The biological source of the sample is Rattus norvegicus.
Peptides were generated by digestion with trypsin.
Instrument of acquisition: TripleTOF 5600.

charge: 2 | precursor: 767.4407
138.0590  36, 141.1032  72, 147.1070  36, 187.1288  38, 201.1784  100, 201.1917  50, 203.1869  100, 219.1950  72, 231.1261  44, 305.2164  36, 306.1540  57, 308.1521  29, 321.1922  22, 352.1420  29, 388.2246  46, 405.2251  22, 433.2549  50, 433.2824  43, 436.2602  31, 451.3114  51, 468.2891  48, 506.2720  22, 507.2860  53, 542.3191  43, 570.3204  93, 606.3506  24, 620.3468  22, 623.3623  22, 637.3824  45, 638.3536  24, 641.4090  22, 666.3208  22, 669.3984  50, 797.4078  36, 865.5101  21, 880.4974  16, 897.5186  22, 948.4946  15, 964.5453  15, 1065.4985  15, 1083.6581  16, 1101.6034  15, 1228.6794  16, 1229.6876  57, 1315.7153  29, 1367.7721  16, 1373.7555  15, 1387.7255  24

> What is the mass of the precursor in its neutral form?
1532.867 Da, where the mass equals 2 times (m/z − 1.00728).

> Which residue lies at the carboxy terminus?
Lysine, written K.

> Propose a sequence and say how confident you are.
(+304.21)-QHVIDGEK(+304.21)
P(correct): 99%
Lower-ranked matches: none in contention

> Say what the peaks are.
433.25 (y5^2+); 451.31 (y1); 542.32 (y7-18^2+); 570.32 (b2); 620.35 (y3-17); 637.38 (y3); 641.41 (a3); 669.40 (b3); 865.51 (y5); 880.50 (b5-17); 897.52 (b5); 964.55 (y6); 1101.60 (y7)

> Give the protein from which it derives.
Proliferation-associated protein 2G4 (Pa2g4, Q6AYD3), residues 192 to 199; the same sequence is also encoded elsewhere (other genes: 1).